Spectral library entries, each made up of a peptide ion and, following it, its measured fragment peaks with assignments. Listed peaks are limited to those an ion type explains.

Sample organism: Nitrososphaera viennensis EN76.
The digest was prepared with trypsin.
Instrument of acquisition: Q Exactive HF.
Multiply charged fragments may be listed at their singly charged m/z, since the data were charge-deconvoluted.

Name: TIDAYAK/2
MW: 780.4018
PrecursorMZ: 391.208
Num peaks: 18
74.061 13 a1
84.081 8 Imm-K-NH3
86.097 21 Imm-L/I
129.102 10 y1-H2O
130.086 4 y1-NH3
136.076 19 Imm-Y
147.113 9 y1
187.144 100 a2
200.140 2 y2-H2O
215.139 7 b2
218.150 18 y2
235.108 2 int. AY
350.134 15 int. DAY
381.213 7 y3
421.172 3 int. DAYA
452.250 10 y4
567.277 37 y5
680.361 4 y6
Probability: 0.99